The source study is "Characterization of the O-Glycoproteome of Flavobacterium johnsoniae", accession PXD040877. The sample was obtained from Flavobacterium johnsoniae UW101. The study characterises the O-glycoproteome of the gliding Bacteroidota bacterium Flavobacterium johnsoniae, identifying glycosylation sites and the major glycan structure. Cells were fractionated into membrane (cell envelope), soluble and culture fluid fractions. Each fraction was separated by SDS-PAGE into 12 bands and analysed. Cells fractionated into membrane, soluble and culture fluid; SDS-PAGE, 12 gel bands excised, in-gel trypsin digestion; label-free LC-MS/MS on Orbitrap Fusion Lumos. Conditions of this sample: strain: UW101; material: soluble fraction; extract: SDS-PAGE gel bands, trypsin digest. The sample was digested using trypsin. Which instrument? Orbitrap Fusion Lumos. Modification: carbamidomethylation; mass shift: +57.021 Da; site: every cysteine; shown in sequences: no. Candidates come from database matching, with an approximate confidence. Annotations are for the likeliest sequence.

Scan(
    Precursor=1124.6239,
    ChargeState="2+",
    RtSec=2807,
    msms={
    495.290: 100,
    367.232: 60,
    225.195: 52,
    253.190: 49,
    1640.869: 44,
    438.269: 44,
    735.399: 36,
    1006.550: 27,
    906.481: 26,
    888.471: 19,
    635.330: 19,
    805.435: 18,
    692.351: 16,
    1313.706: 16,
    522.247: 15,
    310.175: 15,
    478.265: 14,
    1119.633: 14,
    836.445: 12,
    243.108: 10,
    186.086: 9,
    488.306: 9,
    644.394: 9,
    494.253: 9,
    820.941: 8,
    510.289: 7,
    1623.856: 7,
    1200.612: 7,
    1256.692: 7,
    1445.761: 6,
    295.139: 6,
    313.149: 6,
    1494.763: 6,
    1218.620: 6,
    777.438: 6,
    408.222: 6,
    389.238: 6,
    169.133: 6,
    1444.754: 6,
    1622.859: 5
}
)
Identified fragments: 310.175 (y2) | 510.289 (y4) | 735.399 (y6) | 836.445 (y7) | 1006.550 (y9) | 1119.633 (y10) | 1256.692 (y11) | 1313.706 (y12) | 1444.754 (y13) | 1640.869 (y15) | 820.941 (y15^2) | 253.190 (b2) | 367.232 (b3) | 438.269 (b4) | 495.290 (b5) | 1622.859 (y15-H2O) | 1623.856 (y15-NH3) | 478.265 (b5-NH3) | 225.195 (a2) | 186.086 (internal-NA) | 243.108 (internal-NAG) | 295.139 (internal-PQS-H2O) | 313.149 (internal-PQS) | 522.247 (internal-PVMGH) | 635.330 (internal-PVMGHL) | 1445.761 (y13 iso1)
Proposed sequence: (+26.02)-ILNAGIPVMGHLGLTPQSIYK (prob. 0.90)
Precursor error: -5.2 ppm; Intensity explained: 80%; Bonds covered: 14 of 20; Protein match: 3-methyl-2-oxobutanoate hydroxymethyltransferase (panB, A5FAQ5); Residues: 135-155; Protein's organism: Flavobacterium johnsoniae; Measured neutral mass: 2247.233 Da